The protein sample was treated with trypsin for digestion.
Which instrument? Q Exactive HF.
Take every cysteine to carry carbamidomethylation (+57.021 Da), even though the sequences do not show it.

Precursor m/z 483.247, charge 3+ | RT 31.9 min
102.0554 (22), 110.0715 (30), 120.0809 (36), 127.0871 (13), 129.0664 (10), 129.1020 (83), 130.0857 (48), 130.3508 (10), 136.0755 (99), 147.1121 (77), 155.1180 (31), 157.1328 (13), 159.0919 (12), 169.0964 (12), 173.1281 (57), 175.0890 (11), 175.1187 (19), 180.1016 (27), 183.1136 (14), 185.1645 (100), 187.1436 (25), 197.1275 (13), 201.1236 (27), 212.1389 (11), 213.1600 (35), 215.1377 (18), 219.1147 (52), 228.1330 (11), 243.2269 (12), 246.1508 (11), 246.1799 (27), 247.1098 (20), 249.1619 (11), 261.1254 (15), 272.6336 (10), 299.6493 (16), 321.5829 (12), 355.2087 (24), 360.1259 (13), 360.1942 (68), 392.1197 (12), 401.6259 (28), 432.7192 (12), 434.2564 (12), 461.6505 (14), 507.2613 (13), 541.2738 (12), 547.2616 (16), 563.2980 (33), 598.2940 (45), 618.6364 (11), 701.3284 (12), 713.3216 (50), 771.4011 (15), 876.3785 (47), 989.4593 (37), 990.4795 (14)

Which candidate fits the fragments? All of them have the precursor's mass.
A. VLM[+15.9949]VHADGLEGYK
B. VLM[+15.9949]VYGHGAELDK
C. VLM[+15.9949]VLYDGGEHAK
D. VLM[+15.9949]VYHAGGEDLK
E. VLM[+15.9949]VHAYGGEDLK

C fits best.

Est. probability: 0.99
Labelled peaks: 147.1121: y1, 355.2087: y3, 541.2738: y5, 598.2940: y6, 299.6493: y6(2+), 713.3216: y7, 876.3785: y8, 989.4593: y9, 213.1600: b2, 360.1942: b3, 129.1020: y1-H2O, 130.0857: y1-NH3, 201.1236: y2-NH3, 185.1645: a2, 219.1147: int. M[+15.9949]V-CO, 247.1098: int. M[+15.9949]V, 261.1254: int. LM[+15.9949], 102.0554: E immonium, 110.0715: H immonium, 136.0755: Y immonium